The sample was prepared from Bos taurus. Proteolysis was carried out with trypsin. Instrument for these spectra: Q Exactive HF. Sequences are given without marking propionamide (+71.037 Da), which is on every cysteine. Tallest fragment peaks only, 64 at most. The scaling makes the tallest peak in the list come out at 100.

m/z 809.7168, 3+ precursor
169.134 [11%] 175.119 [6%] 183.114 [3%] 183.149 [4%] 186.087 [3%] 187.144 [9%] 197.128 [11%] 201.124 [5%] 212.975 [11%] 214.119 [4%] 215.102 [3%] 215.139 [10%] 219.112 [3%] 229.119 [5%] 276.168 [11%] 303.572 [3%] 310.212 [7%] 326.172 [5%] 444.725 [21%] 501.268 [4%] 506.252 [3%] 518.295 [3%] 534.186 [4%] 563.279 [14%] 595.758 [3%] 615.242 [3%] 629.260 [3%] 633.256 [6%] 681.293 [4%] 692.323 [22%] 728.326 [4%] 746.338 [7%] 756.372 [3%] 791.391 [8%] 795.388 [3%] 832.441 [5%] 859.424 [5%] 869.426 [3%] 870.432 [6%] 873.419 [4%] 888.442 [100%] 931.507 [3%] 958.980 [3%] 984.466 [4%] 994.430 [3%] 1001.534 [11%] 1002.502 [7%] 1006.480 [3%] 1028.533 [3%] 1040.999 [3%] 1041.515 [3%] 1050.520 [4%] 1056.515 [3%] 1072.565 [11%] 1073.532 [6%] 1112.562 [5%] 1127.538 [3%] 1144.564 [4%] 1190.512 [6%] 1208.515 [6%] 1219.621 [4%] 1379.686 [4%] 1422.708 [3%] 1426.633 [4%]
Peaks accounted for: 175.119 = y1 | 276.168 = y2 | 506.252 = y4 | 563.279 = y5 | 692.323 = y6 | 791.391 = y7 | 888.442 = y8 | 444.725 = y8²⁺ | 1001.534 = y9 | 501.268 = y9²⁺ | 1072.565 = y10 | 1219.621 = y11 | 215.102 = b2 | 633.256 = b6 | 746.338 = b7 | 859.424 = b8 | 1208.515 = b11 | 1426.633 = b13 | 870.432 = y8-H2O | 615.242 = b6-H2O | 728.326 = b7-H2O | 1190.512 = b11-H2O | 169.134 = internal-PV-CO | 197.128 = internal-PV | 201.124 = internal-VE-CO | 219.112 = internal-FA | 229.119 = internal-VE | 310.212 = internal-LPV | 326.172 = internal-PVE
Proposed peptide: VDGETMIIM[Oxidation]DSFALPVEGTETR [near certain]
Mods: oxidation on M9; Molecular formula: C103H167N25O38S2; Monoisotopic mass: 2426.1345 Da; Explained intensity: 68%; Backbone bonds with an ion: 14 of 21; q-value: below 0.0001; Precursor neutral mass: 2426.129 Da